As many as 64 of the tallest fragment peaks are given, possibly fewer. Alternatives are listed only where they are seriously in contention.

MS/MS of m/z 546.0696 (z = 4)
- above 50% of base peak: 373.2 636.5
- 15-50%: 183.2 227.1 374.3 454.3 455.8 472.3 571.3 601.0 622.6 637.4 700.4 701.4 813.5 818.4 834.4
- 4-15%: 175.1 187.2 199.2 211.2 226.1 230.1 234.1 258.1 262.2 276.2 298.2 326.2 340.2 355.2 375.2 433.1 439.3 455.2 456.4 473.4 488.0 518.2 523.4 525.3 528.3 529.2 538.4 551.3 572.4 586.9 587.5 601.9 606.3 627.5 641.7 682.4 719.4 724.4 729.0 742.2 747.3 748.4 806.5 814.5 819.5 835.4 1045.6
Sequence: KPEVPPVKVPEAPIEVVPEK
P(correct): 0.99
PTMs: none
Intensity explained: 54%
Protein match: Isoform 12 of Titin (TTN, Q8WZ42-12)
Residues: 12951-12970
Neutral mass: 2180.249 Da
Stretches of unproven order: K1-P2, E3-V4, P6-V7, K8-V9, P10-E11, E19-K20
Peak annotations: y3(2+) = 187.2; b2 = 226.1; y2 = 276.2; y3 = 373.2; b4 = 454.3; b4 isotope = 455.2; y8(2+) = 455.8; y4 = 472.3; b9(2+) = 488.0; a5 = 523.4; b5 = 551.3; y5 = 571.3; y5 isotope = 572.4; b11(2+) = 601.0; b12-H2O(2+) = 627.5; b12(2+) = 636.5; y6-H2O = 682.4; y6 = 700.4; y6 isotope = 701.4; a7 = 719.4; b7 = 747.3; b7 isotope = 748.4; y7 = 813.5; y7 isotope = 814.5

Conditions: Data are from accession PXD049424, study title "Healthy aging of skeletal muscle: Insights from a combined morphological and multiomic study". Material from Homo sapiens was analysed. The sample: material: skeletal muscle biopsy; clinical group: healthy (no neuromuscular disorder); extract: whole tissue protein lysate, tryptic digest. For digestion, trypsin was used. Fragment spectra were generated by HCD and measured on Orbitrap Fusion Lumos. The fragment scans are low resolution (about ±0.5 m/z).